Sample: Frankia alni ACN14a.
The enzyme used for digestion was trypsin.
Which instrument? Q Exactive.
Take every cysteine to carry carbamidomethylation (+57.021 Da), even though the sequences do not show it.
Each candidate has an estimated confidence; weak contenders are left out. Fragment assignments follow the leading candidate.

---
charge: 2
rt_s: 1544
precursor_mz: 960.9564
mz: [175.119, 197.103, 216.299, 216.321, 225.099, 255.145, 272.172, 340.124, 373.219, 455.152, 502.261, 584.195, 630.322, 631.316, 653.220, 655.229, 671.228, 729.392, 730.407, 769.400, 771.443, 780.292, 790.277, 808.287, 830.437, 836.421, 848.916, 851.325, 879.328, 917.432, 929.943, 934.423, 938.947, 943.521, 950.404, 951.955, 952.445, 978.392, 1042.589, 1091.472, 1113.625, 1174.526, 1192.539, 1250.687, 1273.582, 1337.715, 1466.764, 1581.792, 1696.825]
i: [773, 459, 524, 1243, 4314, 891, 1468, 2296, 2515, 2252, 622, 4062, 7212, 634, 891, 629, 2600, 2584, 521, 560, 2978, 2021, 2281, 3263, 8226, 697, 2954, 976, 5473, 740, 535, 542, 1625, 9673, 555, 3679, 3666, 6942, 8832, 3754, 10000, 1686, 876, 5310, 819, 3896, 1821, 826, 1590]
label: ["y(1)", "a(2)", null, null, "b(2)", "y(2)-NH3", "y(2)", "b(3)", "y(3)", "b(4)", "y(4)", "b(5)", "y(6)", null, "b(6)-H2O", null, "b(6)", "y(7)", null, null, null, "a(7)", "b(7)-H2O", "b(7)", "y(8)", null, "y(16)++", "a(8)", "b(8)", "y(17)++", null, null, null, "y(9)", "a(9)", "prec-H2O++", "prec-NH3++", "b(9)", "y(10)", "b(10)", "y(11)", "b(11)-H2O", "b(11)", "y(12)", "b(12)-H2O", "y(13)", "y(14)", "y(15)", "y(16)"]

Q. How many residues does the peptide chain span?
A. 18 residues long.

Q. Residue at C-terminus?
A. R (arginine).

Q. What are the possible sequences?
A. SHDDESHAVITVGAETPR, 99%

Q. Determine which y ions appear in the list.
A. y1, y2, y3, y4, y6, y7, y8, y9, y10, y11, y12, y13, y14, y15, y16 and y17.

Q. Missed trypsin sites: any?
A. None.

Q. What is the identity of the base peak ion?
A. The signal at m/z 1113.625 is annotated y(11): the last 11 residues (AVITVGAETPR), charge 1+.

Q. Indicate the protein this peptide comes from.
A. Uncharacterized protein (FRAAL5090, Q0RFL2), residues 45 to 62.